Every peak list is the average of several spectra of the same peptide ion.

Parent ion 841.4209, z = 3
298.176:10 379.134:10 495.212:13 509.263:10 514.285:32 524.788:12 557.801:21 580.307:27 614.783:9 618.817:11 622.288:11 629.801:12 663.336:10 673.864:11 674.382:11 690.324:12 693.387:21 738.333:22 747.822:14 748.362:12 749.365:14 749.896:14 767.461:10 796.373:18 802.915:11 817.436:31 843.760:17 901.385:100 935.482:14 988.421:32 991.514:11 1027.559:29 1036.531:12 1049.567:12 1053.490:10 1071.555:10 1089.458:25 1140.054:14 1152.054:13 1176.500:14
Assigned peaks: y(8) = 901.39, y(9) = 988.42, y(10) = 1089.46, y(11) = 1176.50, y(22)^2+ = 1140.05, b(6) = 509.26, b(7) = 580.31, b(8) = 693.39, b(10) = 935.48
Sequence: ATAPPAALNQIGQLSTSPDVNADDR (prob. 90%)
Modifications: none; Elemental formula: C105H172N32O40; Calculated mass: 2521.2409 Da; Intensity explained: 36%; Order taken from the database: A1-A3, P4-A6, N9-Q10, I11-L14, P18-R25

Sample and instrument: Sample species: Zea mays. Fragment ions were generated by CID.